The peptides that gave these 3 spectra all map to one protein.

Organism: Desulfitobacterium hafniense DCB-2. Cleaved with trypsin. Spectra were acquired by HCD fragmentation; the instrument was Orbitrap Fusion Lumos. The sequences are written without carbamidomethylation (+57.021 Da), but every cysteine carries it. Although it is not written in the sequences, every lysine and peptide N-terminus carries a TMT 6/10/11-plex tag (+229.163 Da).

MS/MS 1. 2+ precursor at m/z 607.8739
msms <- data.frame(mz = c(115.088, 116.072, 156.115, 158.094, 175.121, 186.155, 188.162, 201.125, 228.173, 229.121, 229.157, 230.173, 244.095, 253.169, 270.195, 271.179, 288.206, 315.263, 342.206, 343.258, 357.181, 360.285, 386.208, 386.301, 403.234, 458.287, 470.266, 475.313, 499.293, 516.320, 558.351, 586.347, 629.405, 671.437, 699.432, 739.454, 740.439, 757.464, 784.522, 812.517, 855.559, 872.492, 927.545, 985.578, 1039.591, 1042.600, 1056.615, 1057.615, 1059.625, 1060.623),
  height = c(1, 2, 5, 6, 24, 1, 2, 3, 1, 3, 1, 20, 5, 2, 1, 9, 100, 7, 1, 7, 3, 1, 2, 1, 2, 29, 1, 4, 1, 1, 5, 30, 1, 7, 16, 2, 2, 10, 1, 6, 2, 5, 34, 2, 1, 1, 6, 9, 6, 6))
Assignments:
mz,ion
175.121,y1 +R
288.206,y2 +L
403.234,y3 +D
516.320,y4 +L
629.405,y5 +I
757.464,y6 +Q
872.492,y7 +D
343.258,b1 +I
458.287,b2 +D
586.347,b3 +Q
699.432,b4 +I
812.517,b5 +L
927.545,b6 +D
158.094,y1-NH3
270.195,y2-H2O
271.179,y2-NH3
386.208,y3-NH3
499.293,y4-NH3
739.454,y6-H2O
740.439,y6-NH3
315.263,a1
558.351,a3
671.437,a4
784.522,a5
201.125,internal-LD-CO
229.121,internal-LD
244.095,internal-DQ
342.206,internal-ILD
357.181,internal-DQI
470.266,internal-DQIL
230.173,intact tag
Proposed peptides:
1) IDQILDLR (very strong)

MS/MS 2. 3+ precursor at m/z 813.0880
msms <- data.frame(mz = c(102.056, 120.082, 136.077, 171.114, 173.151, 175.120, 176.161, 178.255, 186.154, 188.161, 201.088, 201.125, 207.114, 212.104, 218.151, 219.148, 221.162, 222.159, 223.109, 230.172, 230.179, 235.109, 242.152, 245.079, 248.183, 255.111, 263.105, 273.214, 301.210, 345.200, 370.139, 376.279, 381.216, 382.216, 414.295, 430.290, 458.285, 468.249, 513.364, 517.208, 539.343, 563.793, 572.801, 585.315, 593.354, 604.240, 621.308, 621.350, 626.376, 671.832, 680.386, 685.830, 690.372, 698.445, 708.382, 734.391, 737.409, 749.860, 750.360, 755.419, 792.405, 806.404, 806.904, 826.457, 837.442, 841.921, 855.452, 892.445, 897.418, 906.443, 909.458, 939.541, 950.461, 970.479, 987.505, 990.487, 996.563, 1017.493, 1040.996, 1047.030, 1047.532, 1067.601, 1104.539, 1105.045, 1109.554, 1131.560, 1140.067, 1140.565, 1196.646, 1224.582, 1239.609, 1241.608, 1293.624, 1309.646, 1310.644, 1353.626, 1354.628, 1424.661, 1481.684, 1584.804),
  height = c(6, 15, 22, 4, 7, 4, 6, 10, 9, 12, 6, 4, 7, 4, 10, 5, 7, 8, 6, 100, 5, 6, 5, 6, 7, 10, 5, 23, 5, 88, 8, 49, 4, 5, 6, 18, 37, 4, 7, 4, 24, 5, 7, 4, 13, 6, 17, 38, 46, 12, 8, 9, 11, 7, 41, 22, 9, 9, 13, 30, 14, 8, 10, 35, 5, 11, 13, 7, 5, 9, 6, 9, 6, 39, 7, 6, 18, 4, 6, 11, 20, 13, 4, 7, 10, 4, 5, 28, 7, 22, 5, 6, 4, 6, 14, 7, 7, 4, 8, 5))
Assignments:
mz,ion
376.279,y1 +K
539.343,y2 +Y
626.376,y3 +S
755.419,y4 +E
826.457,y5 +A
939.541,y6 +L
996.563,y7 +G
1067.601,y8 +A
1196.646,y9 +E
734.391,y11 2+ +RD
990.487,y15 2+
1047.030,y16 2+ +L
345.200,b1 +D
458.285,b2 +L
621.350,b3 +Y
708.382,b4 +S
855.452,b5 +F
970.479,b6 +D
563.793,b7 2+ +R
1241.608,b8 +D
621.308,b8 2+
685.830,b9 2+ +E
749.860,b11 2+ +AG
806.404,b12 2+ +L
841.921,b13 2+ +A
906.443,b14 2+ +E
737.409,y4-H2O
690.372,b4-H2O
837.442,b5-H2O
1109.554,b7-NH3
1224.582,b8-NH3
1353.626,b9-NH3
1424.661,b10-NH3
1481.684,b11-NH3
430.290,a2
593.354,a3
680.386,a4
171.114,internal-GL
201.088,internal-EA
207.114,internal-SF-CO
235.109,internal-SF
242.152,internal-AGL
245.079,internal-DE
263.105,internal-FD
102.056,E immonium
120.082,F immonium
136.077,Y immonium
230.172,intact tag
750.360,b11 2+ 13C
806.904,b12 2+ 13C
1047.532,y16 2+ 13C
1354.628,b9-NH3 13C
Proposed peptides:
1) DLYSFDRDEAGLAESYK (very strong)

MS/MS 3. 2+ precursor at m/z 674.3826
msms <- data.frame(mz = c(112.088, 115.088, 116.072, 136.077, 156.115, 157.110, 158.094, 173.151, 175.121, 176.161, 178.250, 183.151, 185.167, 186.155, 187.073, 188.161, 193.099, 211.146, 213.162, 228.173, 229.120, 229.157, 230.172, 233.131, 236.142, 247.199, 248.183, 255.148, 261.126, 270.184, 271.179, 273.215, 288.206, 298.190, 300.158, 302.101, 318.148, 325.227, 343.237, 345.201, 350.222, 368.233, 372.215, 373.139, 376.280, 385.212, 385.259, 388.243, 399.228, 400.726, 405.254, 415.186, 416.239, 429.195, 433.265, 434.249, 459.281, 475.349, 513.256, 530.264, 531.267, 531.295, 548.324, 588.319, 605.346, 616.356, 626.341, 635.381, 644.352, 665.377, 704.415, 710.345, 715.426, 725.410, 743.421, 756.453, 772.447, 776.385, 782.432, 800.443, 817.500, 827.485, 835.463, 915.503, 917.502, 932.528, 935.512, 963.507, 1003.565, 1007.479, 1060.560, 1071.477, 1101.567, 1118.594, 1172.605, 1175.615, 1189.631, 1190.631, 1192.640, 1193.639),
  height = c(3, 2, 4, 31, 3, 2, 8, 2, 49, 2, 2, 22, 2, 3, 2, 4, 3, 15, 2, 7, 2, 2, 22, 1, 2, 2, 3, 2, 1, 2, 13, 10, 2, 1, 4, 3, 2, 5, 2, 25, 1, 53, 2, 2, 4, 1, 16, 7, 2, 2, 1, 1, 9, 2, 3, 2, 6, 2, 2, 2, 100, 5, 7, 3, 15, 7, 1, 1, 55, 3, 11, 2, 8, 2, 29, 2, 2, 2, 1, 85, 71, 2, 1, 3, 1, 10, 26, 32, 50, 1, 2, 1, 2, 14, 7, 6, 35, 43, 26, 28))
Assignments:
mz,ion
175.121,y1 +R
288.206,y2 +L
385.259,y3 +P
548.324,y4 +Y
605.346,y5 +G
704.415,y6 +V
817.500,y7 +L
932.528,y8 +D
1003.565,y9 +A
345.201,b1 +D
416.239,b2 +A
531.267,b3 +D
644.352,b4 +L
743.421,b5 +V
800.443,b6 +G
963.507,b7 +Y
1060.560,b8 +P
157.110,y1-H2O
158.094,y1-NH3
271.179,y2-NH3
368.233,y3-NH3
531.295,y4-NH3
588.319,y5-NH3
915.503,y8-NH3
513.256,b3-H2O
626.341,b4-H2O
725.410,b5-H2O
782.432,b6-H2O
388.243,a2
616.356,a4
715.426,a5
772.447,a6
935.512,a7
665.377,prec-H2O 2+
183.151,internal-PL-CO
185.167,internal-LV-CO
187.073,internal-AD
211.146,internal-PL
213.162,internal-LV
229.120,internal-DL
233.131,internal-YP-CO
261.126,internal-YP
270.184,internal-LVG
300.158,internal-ADL
318.148,internal-GYP
385.212,internal-DLVG
399.228,internal-ADLV
112.088,R-NH3 immonium
136.077,Y immonium
230.172,intact tag
Proposed peptides:
1) DADLVGYPLR (very strong)

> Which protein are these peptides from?
Proline--tRNA ligase (proS, B8FR28).

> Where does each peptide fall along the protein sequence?
DLYSFDRDEAGLAESYK (159-175), IDQILDLR (380-387), DADLVGYPLR (520-529).

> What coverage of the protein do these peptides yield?
Together they cover 35 out of 575 residues (6%).